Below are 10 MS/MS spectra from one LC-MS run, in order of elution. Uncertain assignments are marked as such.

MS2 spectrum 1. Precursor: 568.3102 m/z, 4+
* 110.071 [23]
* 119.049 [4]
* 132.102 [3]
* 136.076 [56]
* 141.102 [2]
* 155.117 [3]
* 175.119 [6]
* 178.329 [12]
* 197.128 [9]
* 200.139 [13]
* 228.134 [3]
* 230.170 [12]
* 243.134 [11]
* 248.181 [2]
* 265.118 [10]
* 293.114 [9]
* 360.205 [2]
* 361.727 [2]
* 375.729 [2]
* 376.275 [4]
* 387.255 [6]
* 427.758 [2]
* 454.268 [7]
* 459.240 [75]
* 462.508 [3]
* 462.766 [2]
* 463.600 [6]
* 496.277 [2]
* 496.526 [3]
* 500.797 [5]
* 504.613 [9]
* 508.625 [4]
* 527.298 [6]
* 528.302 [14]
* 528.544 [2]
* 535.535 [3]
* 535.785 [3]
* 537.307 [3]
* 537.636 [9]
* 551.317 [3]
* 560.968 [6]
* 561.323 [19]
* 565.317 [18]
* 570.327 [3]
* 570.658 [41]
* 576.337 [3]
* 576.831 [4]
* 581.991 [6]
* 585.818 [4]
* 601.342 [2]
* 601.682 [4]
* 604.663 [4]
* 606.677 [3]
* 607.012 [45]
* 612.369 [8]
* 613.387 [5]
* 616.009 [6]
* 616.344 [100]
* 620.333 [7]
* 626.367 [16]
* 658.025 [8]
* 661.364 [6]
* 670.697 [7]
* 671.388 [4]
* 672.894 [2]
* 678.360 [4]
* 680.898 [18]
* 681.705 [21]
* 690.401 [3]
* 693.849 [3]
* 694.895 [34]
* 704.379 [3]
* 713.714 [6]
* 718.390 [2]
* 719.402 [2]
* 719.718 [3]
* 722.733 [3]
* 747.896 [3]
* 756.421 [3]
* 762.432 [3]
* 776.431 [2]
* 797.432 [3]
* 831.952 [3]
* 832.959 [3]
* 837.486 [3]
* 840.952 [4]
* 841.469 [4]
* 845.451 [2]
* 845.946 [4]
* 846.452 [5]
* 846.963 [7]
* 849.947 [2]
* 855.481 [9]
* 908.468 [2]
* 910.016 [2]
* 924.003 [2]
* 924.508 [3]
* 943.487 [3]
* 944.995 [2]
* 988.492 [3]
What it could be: {"(tmt)-GGDPSK(tmt)EPERVVHYEI": "90%"}
Molecular formula: C95[13C]8H162N24[15N]2O31
Protein: NADH dehydrogenase [ubiquinone] 1 beta subcomplex subunit 8, mitochondrial (NDUFB8, O95169)
What each peak is: {"immonium H": 110.071, "y1": 132.102, "immonium Y": 136.076, "cleaved tag": 230.170, "y2-H2O": 243.134, "internal YE-CO": 265.118, "internal YE": 293.114, "b3": 459.240, "b6 2+": 500.797, "b10 3+": 504.613, "b11 3+": 537.636, "b7 2+": 565.317, "b12 3+": 570.658, "y13 3+": 604.663, "b13 3+": 616.344, "b14 3+": 670.697, "internal PSK(tmt)E": 671.388, "b9 2+": 678.360, "b15 3+": 713.714, "b10-NH3 2+": 747.896, "b10 2+": 756.421, "b11-NH3 2+": 797.432, "b12-NH3 2+": 846.963, "b12 2+": 855.481, "b13 2+": 924.003, "b13 2+ isotope": 924.508}

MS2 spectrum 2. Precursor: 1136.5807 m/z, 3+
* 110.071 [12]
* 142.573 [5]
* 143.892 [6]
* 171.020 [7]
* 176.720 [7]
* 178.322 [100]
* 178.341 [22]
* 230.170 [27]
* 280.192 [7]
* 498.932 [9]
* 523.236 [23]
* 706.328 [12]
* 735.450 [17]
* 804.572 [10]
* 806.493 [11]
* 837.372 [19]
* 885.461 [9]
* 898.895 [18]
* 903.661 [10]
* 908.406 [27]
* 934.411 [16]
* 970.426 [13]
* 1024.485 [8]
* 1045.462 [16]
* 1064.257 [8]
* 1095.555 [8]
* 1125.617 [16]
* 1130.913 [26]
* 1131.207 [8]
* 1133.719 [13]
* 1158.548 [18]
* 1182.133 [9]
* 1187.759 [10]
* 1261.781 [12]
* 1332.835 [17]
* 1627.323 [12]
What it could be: {"(tmt)-SEMEMAHLYSLC(cam)DAAHAQTEVAK(tmt)K(tmt)": "99%"}
Molecular formula: C138[13C]12H242N35[15N]3O45S3
Protein: Mitochondrial import receptor subunit TOM70 (TOMM70, O94826)
What each peak is: {"immonium H": 110.071, "cleaved tag": 230.170, "b7 2+": 523.236, "b4": 706.328, "y9 2+": 735.450, "y3": 804.572, "y11 2+": 806.493, "b5": 837.372, "b13 2+": 898.895, "b6": 908.406, "b14 2+": 934.411, "b7": 1045.462, "y16 2+": 1125.617, "precursor-NH3 3+": 1130.913, "y6": 1133.719, "b8": 1158.548, "y17 2+": 1182.133, "y7": 1261.781, "y8": 1332.835}

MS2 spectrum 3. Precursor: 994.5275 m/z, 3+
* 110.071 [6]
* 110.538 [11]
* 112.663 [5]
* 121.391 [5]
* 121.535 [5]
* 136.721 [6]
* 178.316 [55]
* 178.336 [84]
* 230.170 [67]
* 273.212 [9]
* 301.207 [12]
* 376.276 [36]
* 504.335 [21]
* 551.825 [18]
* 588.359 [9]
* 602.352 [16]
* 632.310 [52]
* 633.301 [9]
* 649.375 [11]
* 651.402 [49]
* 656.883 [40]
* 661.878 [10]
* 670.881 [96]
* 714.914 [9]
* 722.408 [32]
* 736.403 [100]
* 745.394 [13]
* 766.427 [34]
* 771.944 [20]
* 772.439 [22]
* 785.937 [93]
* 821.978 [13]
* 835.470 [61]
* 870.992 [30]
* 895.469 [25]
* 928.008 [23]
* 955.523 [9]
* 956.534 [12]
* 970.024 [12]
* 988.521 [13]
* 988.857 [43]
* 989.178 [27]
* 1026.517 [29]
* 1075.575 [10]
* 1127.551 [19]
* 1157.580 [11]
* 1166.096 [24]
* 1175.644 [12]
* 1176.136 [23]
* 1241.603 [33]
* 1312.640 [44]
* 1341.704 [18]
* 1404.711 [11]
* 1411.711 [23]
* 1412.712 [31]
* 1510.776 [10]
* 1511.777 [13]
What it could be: {"(tmt)-ASEDLK(tmt)THMVVANTMEDFQK(tmt)": "99%"}
Molecular formula: C121[13C]12H216N29[15N]3O40S2
Protein: Bifunctional glutamate/proline--tRNA ligase (EPRS1, P07814)
What each peak is: {"immonium H": 110.071, "cleaved tag": 230.170, "a1": 273.212, "b1": 301.207, "y1": 376.276, "y2": 504.335, "b6 2+": 551.825, "b7 2+": 602.352, "b4": 632.310, "y3": 651.402, "b8-H2O 2+": 661.878, "b8 2+": 670.881, "b9 2+": 736.403, "b5": 745.394, "y4": 766.427, "b10 2+": 785.937, "b11 2+": 835.470, "b12 2+": 870.992, "y5": 895.469, "b13 2+": 928.008, "b14-NH3 2+": 970.024, "precursor-H2O 3+": 988.521, "precursor-NH3 3+": 988.857, "y6": 1026.517, "y7": 1127.551, "b17-NH3 2+": 1157.580, "b17 2+": 1166.096, "y16 2+": 1175.644, "y16 2+ isotope": 1176.136, "y8": 1241.603, "y9": 1312.640, "y10": 1411.711, "y10 isotope": 1412.712, "y11": 1510.776, "y11 isotope": 1511.777}

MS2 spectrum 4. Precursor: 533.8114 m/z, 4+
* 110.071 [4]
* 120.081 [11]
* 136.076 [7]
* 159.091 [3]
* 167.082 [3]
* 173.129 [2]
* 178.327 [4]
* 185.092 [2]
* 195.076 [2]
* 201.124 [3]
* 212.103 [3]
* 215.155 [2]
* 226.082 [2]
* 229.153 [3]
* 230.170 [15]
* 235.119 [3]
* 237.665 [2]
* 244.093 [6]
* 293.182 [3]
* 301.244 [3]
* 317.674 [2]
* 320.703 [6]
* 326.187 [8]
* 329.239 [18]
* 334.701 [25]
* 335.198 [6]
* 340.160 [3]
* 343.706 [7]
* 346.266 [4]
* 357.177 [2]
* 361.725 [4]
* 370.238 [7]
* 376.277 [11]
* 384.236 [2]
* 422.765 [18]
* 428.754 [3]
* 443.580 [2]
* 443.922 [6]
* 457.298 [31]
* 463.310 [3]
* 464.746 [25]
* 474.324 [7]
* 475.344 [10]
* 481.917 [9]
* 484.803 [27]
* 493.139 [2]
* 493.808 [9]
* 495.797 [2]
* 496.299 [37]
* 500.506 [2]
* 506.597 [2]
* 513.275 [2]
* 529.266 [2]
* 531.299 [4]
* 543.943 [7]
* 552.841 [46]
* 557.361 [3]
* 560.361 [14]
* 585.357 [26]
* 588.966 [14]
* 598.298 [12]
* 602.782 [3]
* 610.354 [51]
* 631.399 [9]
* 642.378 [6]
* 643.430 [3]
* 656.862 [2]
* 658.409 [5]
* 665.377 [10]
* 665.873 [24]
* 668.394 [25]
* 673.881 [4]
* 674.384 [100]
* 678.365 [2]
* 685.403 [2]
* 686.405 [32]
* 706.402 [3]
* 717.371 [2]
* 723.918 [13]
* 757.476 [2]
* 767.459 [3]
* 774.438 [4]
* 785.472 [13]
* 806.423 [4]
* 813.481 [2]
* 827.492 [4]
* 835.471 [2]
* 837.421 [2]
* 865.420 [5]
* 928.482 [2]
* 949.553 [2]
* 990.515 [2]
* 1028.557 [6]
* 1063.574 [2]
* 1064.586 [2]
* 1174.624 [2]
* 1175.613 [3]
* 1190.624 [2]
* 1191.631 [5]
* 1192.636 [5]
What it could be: {"(tmt)-VQQTVQDLFGRAPSK(tmt)": "99%"}
Molecular formula: C89[13C]8H160N24[15N]2O27
Protein: Stress-70 protein, mitochondrial (HSPA9, P38646)
What each peak is: {"immonium F": 120.081, "internal PS-H2O": 167.082, "internal TV-CO": 173.129, "internal PS": 185.092, "internal TV": 201.124, "cleaved tag": 230.170, "internal QD": 244.093, "a1": 301.244, "b1": 329.239, "internal QDL": 357.177, "y1": 376.277, "y6 2+": 422.765, "b2": 457.298, "y2": 463.310, "y7 2+": 496.299, "y8 2+": 552.841, "a3": 557.361, "y3": 560.361, "b3": 585.357, "y9 2+": 610.354, "y4": 631.399, "a4": 658.409, "y10-H2O 2+": 665.377, "y10-NH3 2+": 665.873, "b4-H2O": 668.394, "y10 2+": 674.384, "b4": 686.405, "y11 2+": 723.918, "a5": 757.476, "b5-H2O": 767.459, "y12 2+": 774.438, "b5": 785.472, "y6-NH3": 827.492, "b13 2+": 835.471, "b7": 1028.557}

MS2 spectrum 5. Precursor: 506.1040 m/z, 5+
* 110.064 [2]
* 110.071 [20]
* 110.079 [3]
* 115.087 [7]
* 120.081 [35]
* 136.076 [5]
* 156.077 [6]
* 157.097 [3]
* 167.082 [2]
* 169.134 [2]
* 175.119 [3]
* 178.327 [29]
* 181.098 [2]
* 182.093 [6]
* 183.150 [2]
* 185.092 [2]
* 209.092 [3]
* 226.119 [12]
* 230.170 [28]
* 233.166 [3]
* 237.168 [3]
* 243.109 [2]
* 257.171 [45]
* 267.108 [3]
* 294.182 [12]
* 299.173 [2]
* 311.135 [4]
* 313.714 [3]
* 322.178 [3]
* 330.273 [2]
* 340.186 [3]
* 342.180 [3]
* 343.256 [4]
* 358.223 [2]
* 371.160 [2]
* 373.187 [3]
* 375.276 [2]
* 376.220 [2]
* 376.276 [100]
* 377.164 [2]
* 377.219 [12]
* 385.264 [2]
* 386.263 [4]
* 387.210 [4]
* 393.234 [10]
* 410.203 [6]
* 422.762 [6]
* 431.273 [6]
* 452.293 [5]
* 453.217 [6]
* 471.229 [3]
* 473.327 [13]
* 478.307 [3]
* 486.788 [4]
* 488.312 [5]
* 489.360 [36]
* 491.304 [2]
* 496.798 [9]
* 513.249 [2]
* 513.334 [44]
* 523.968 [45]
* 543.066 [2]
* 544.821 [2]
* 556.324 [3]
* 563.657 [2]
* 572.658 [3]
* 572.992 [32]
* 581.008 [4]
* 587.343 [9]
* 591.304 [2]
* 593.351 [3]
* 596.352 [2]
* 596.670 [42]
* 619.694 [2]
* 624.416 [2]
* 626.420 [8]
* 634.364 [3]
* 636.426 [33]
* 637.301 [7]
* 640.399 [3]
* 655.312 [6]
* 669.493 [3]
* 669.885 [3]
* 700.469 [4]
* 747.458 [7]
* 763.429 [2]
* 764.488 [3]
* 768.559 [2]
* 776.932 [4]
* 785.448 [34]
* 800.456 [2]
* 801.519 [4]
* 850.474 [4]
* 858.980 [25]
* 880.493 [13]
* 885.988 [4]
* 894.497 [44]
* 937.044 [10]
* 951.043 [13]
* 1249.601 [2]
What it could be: {"(tmt)-RVTSIADRLNVDFALIHK(tmt)": "98%"}
Molecular formula: C108[13C]8H194N30[15N]2O30
Protein: Ribose-phosphate pyrophosphokinase 1 (PRPS1, P60891)
What each peak is: {"immonium H": 110.071, "immonium F": 120.081, "cleaved tag": 230.170, "y2 2+": 257.171, "y3 2+": 313.714, "y1": 376.276, "b7 2+": 486.788, "y2": 513.334, "b12 3+": 523.968, "b8-NH3 2+": 556.324, "b13 3+": 572.992, "y13 3+": 581.008, "b14 3+": 596.670, "y3": 626.420, "b15 3+": 634.364, "b10-NH3 2+": 669.885, "b12-NH3 2+": 776.932, "b12 2+": 785.448, "b13-NH3 2+": 850.474, "b13 2+": 858.980, "b14-NH3 2+": 885.988, "b14 2+": 894.497, "b15 2+": 951.043}

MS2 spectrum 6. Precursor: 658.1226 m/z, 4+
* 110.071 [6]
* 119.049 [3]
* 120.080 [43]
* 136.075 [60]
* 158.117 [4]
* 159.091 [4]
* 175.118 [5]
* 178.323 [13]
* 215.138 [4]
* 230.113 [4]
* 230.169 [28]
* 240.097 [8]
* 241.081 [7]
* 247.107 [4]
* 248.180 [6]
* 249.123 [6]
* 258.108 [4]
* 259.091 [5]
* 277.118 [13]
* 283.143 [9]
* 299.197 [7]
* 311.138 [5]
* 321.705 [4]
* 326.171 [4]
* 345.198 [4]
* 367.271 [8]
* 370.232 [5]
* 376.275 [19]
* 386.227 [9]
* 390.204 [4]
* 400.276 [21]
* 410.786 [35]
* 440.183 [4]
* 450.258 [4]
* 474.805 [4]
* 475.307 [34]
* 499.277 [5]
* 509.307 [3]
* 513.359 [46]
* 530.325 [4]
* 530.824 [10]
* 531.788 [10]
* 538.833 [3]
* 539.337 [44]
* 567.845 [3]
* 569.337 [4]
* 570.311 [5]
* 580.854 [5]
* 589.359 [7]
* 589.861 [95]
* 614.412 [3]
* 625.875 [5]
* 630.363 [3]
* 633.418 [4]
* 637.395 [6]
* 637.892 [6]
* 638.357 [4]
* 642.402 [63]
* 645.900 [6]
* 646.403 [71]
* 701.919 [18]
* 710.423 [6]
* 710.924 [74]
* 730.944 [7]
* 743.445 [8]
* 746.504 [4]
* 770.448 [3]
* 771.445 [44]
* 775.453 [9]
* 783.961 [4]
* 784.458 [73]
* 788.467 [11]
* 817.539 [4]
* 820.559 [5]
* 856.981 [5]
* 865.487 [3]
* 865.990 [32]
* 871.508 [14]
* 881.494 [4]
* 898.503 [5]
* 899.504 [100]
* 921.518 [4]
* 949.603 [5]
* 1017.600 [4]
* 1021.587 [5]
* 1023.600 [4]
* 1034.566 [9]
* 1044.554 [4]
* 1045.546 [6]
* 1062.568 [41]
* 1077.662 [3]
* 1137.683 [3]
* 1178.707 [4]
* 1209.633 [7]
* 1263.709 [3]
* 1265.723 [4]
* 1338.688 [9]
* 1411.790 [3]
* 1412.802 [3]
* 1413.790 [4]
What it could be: {"(tmt)-GLLEEQYFELTQESK(tmt)K(tmt)": "99%"}
Molecular formula: C111[13C]12H196N23[15N]3O36
Protein: Rho-associated protein kinase 1 (ROCK1, Q13464)
What each peak is: {"immonium F": 120.080, "immonium Y": 136.075, "internal LT": 215.138, "internal TQ": 230.113, "cleaved tag": 230.169, "internal EQ-H2O": 240.097, "internal EE-H2O": 241.081, "internal FE-CO": 249.123, "internal EQ": 258.108, "internal EE": 259.091, "internal FE": 277.118, "internal YF-CO": 283.143, "internal YF": 311.138, "y2 2+": 367.271, "y1": 376.275, "internal FEL": 390.204, "b2": 400.276, "y3 2+": 410.786, "internal YFE": 440.183, "y4 2+": 475.307, "b3": 513.359, "y5-NH3 2+": 530.824, "y5 2+": 539.337, "y6-H2O 2+": 580.854, "y6 2+": 589.861, "y7-H2O 2+": 637.395, "y7-NH3 2+": 637.892, "b4": 642.402, "y7 2+": 646.403, "y8-H2O 2+": 701.919, "y8 2+": 710.924, "a5": 743.445, "b5": 771.445, "y9-H2O 2+": 775.453, "y9 2+": 784.458, "y3": 820.559, "y10-H2O 2+": 856.981, "y10 2+": 865.990, "a6": 871.508, "b6-H2O": 881.494, "b6": 899.504, "y4": 949.603, "a7": 1034.566, "b7-H2O": 1044.554, "b7-NH3": 1045.546, "b7": 1062.568, "y5": 1077.662, "y6": 1178.707, "b8": 1209.633, "b9": 1338.688}

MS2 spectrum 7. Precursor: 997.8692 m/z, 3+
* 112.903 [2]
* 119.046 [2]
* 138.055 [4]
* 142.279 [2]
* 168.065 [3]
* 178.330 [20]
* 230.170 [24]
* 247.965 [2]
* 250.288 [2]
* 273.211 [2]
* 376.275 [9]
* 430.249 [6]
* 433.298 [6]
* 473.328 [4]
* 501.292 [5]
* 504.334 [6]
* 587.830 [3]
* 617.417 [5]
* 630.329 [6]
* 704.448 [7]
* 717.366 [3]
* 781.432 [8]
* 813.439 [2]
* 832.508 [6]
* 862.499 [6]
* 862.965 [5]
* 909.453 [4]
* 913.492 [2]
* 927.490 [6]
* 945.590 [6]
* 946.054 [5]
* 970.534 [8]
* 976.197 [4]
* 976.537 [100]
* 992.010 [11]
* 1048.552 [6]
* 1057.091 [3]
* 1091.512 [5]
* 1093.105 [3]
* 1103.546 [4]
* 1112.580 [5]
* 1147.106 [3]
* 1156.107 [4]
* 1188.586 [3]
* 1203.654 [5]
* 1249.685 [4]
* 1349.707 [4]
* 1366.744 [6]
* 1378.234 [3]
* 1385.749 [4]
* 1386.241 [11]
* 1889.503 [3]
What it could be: {"(tmt)-AEAESM(ox)YQIK(tmt)YEELQSLAGK(tmt)": "99%"}
Molecular formula: C124[13C]12H218N27[15N]3O42S
Protein: Keratin, type II cytoskeletal 8 (KRT8, P05787)
What each peak is: {"cleaved tag": 230.170, "a1": 273.211, "y1": 376.275, "b2": 430.249, "y2": 433.298, "b3": 501.292, "y3": 504.334, "y4": 617.417, "b4": 630.329, "y5": 704.448, "b5": 717.366, "b10 2+": 813.439, "y6": 832.508, "y11 2+": 862.499, "y7": 945.590, "precursor-CH4SO 3+": 976.537, "b8-CH4SO": 1091.512, "y10-NH3": 1349.707, "y10": 1366.744}

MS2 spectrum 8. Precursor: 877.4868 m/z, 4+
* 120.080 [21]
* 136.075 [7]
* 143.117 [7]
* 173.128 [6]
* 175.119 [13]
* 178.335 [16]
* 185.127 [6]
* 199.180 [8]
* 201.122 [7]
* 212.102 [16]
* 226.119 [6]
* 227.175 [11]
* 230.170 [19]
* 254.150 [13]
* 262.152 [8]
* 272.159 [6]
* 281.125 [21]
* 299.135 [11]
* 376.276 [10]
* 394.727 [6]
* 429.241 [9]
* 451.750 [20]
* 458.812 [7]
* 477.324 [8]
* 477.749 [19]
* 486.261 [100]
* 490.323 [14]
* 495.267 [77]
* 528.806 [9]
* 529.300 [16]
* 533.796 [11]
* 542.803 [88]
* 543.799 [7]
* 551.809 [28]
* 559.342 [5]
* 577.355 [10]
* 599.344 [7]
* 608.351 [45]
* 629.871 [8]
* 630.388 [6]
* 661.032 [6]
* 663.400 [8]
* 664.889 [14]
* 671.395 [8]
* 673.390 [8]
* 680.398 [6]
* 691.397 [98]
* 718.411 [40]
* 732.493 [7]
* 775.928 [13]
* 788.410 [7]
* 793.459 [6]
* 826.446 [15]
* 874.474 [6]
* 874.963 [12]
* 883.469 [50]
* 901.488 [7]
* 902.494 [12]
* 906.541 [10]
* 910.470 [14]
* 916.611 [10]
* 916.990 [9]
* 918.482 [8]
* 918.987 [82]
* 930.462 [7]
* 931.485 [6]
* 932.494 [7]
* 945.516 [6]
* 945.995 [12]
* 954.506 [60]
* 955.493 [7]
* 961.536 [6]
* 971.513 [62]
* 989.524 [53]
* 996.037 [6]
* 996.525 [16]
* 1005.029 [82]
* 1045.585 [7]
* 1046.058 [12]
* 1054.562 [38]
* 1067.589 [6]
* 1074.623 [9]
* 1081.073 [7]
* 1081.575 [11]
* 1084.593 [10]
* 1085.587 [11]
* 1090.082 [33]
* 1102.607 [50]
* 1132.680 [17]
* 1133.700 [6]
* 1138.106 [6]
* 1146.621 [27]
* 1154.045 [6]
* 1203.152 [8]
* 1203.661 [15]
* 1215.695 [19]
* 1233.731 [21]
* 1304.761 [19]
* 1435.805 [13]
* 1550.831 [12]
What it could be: {"(tmt)-FISNPNSIILAVTAANTDMATSEALK(tmt)ISR": "99%"}
Molecular formula: C148[13C]8H262N38[15N]2O48S
Protein: Dynamin-1-like protein (DNM1L, O00429)
What each peak is: {"immonium F": 120.080, "internal IS-CO": 173.128, "y1": 175.119, "internal LA": 185.127, "internal II-CO": 199.180, "internal IS": 201.122, "internal NP": 212.102, "internal II": 227.175, "cleaved tag": 230.170, "internal AVT-H2O": 254.150, "y2": 262.152, "internal AVT": 272.159, "internal SNP-H2O": 281.125, "internal SNP": 299.135, "y6 2+": 458.812, "b2": 490.323, "b3-H2O": 559.342, "b3": 577.355, "a4": 663.400, "b4-H2O": 673.390, "b4": 691.397, "y11 2+": 718.411, "y4": 732.493, "y12 2+": 775.928, "y13 2+": 826.446, "y14-H2O 2+": 874.474, "y14-NH3 2+": 874.963, "y14 2+": 883.469, "b6": 902.494, "y15-NH3 2+": 910.470, "y6": 916.611, "y15 2+": 918.987, "y16-NH3 2+": 945.995, "y16 2+": 954.506, "b7-H2O": 971.513, "b7": 989.524, "y17-H2O 2+": 996.037, "y17-NH3 2+": 996.525, "y17 2+": 1005.029, "y18-NH3 2+": 1046.058, "y18 2+": 1054.562, "y19-H2O 2+": 1081.073, "y19-NH3 2+": 1081.575, "b8-H2O": 1084.593, "b8-NH3": 1085.587, "y19 2+": 1090.082, "b8": 1102.607, "y8": 1132.680, "y20-NH3 2+": 1138.106, "y20 2+": 1146.621, "y21 2+": 1203.152, "y21 2+ isotope": 1203.661, "b9": 1215.695, "y9": 1233.731, "y10": 1304.761, "y11": 1435.805, "y12": 1550.831}

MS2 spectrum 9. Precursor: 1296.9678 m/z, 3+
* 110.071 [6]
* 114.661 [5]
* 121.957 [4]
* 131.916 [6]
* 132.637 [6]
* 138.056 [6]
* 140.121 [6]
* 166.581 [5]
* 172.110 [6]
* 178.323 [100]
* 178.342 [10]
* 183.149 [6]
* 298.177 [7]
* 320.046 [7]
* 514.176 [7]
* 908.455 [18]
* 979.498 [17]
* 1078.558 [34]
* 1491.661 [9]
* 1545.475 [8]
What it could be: {"(tmt)-EFSVTDAVPFPISLIWNHDSEDTEGVHEVFSR": "60%"}
What each peak is: {"immonium H": 110.071, "internal PIS": 298.177, "b6": 908.455, "b7": 979.498, "b8": 1078.558, "y13": 1491.661}

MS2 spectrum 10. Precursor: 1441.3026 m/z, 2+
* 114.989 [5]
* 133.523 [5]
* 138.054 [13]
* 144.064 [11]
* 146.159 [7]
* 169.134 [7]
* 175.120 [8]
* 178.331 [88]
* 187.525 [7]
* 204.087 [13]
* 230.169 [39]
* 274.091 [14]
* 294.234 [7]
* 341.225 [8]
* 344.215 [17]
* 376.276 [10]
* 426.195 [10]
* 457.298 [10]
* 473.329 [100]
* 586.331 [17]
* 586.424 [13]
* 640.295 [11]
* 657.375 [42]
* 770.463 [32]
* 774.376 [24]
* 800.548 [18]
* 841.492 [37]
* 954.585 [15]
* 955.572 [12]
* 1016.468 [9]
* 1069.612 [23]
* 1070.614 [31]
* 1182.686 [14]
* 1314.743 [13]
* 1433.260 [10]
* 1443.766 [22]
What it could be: {"(tmt)-NLEALALDLMEPEQAVDLTLPK(tmt)": "99%"}
Molecular formula: C123[13C]8H219N27[15N]2O40S
Protein: X-ray repair cross-complementing protein 6 (XRCC6, P12956)
What each peak is: {"cleaved tag": 230.169, "b1": 344.215, "y1": 376.276, "b2": 457.298, "y2": 473.329, "b3": 586.331, "internal PEQAVD": 640.295, "b4": 657.375, "b5": 770.463, "y5": 800.548, "b6": 841.492, "b7": 954.585, "b8": 1069.612, "b9": 1182.686}

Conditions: Taxonomy: Homo sapiens. Sample details: material: cultured cells. Proteolysis: trypsin. The peptide ions were fragmented by HCD; the mass spectrometer was Orbitrap Fusion Lumos.